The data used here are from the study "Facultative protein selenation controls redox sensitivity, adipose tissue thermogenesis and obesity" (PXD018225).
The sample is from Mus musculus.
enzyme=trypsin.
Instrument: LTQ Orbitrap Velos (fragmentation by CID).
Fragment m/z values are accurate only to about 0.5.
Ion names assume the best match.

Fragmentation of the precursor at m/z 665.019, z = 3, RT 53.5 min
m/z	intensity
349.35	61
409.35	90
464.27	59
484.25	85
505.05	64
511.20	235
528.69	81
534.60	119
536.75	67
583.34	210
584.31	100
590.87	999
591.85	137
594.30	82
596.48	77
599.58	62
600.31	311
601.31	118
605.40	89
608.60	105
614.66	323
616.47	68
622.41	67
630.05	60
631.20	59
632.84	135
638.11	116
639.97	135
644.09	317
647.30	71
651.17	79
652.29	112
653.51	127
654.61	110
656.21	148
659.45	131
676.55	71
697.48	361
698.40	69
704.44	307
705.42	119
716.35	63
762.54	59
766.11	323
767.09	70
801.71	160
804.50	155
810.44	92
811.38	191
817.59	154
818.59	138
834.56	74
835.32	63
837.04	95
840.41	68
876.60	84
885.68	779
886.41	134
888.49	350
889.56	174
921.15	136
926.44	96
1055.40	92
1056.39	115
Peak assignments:
ion	m/z
y(4)	484.25
y(5)	583.34
y(6)	811.38
y(7)	926.44
y(8)	1055.40
y(8)++	528.69
b(4)	600.31
b(6)	810.44
b(8)++	534.60
b(5) or y(11)++	697.48
y(5) isotope	584.31
b(4) isotope	601.31
Assignment: [TMT6plex]-LGLSPLQEDC[Nethylmaleimide]VATHR (almost certain)
Chemical formula: C83[13C]4H142N23[15N]O27S
Share of listed intensity explained: 19%
Bonds covered: 7 of 14
Measured neutral mass: 1992.035 Da
Order taken from the database: L1-S4, P5-L6, A12-R15